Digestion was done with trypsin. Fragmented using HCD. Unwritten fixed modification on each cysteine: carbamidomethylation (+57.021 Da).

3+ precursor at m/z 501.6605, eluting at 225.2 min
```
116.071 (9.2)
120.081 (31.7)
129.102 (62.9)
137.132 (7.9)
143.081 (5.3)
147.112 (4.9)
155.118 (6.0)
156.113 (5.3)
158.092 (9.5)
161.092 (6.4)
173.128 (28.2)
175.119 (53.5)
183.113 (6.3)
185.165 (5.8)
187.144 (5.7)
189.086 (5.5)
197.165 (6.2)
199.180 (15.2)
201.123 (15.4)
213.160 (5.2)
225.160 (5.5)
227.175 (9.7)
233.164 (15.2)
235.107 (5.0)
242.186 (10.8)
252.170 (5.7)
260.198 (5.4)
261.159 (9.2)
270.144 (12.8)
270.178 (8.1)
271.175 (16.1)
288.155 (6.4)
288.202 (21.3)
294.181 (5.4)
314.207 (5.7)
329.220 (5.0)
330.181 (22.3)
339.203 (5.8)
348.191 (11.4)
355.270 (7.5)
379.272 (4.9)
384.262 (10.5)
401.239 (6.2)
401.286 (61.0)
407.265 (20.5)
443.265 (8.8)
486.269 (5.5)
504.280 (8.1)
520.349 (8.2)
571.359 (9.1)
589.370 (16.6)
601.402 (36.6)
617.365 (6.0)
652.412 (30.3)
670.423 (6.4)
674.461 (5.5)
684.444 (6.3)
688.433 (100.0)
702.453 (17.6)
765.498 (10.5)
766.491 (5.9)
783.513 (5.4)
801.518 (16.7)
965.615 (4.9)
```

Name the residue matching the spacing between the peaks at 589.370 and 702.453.
The interval measures 113.083 and matches leucine or isoleucine (L/I), residue mass 113.084.

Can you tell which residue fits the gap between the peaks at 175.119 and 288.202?
Observed difference: 113.083. Matching residue: leucine or isoleucine (L/I). Residue mass: 113.084.

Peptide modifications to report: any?
No, there is none to report.

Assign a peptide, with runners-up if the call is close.
LKLFSILSTVLLR (confidence 98%)

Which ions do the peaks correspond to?
imm F	120.081
y1-17	158.092
internal ST-28	161.092
internal SI-28	173.128
y1	175.119
internal SI-18	183.113
internal VL-28	185.165
internal ST	189.086
internal IL-28	199.180
internal SI	201.123
internal VL	213.160
b2-17	225.160
internal IL	227.175
internal LF-28	233.164
internal FS	235.107
b2	242.186
internal LF	261.159
internal STV-18	270.144
y2-17	271.175
internal STV	288.155
y2	288.202
internal SIL	314.207
internal LFS-18	330.181
internal LFS	348.191
b3	355.270
y3-17	384.262
internal SILS	401.239
y3	401.286
b5-18	571.359
b5	589.370
y5	601.402
y6-18	670.423
a6	674.461
b6-18	684.444
y6	688.433
b6	702.453
y7-18	783.513
y7	801.518

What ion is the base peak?
m/z 688.433 is due to y6, that is, the last 6 residues (STVLLR), charge 1+.

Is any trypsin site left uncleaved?
The chain stayed uncut after K2, which makes 1.